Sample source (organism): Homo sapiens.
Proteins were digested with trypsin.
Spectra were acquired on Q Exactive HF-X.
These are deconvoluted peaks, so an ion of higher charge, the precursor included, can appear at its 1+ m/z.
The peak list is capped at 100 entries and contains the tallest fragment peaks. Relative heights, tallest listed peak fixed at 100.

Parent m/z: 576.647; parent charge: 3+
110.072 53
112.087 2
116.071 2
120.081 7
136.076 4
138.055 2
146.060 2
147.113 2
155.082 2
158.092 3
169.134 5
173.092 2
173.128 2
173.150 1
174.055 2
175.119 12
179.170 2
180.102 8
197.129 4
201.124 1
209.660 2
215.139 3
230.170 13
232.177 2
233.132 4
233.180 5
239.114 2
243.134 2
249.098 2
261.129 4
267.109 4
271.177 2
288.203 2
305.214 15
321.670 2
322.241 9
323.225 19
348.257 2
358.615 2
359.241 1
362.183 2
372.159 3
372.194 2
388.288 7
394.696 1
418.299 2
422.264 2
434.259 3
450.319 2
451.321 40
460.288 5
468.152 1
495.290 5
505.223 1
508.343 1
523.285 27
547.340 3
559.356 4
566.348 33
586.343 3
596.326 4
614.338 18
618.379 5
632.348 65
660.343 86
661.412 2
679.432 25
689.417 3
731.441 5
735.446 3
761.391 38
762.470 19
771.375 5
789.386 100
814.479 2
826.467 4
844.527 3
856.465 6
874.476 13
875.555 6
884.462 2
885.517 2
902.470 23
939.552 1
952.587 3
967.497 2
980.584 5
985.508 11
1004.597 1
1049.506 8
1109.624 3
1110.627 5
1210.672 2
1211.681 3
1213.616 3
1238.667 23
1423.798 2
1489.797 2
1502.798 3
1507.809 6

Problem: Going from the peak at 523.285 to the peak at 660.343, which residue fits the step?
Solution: Gap of 137.058 observed, consistent with residue mass 137.059 for histidine (H).

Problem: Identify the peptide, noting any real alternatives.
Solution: {"(tmtpro)-W(diox)HELM(ox)LDK(tmtpro)": 0.90}

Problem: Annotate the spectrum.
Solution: Imm-H 110.072, EL-CO internal 215.139, LM(ox)-CO internal 233.132, HE-CO internal 239.114, EL internal 243.134, HE-H2O internal 249.098, LM(ox) internal 261.129, HE internal 267.109, tag ion 305.214, b2-H2O++ 321.670, y1+ 451.321, a1+ 495.290, b1+ 523.285, y2+ 566.348, a2+ 632.348, b2+ 660.343, y3+ 679.432, a3+ 761.391, y4-CH4SO+ 762.470, b3-H2O+ 771.375, b3+ 789.386, y4+ 826.467, a4+ 874.476, y5-CH4SO+ 875.555, b4-H2O+ 884.462, b4+ 902.470, y5+ 939.552, b5-CH4SO+ 985.508, y6-CH4SO+ 1004.597, b5+ 1049.506, b7-CH4SO+ 1213.616

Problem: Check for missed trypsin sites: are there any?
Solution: None.

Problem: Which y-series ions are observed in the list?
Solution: y1, y2, y3, y4 and y5.

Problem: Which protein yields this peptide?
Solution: Acid ceramidase (ASAH1, Q13510), residues 62 to 69.

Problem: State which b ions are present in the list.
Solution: b1, b2, b3, b4 and b5.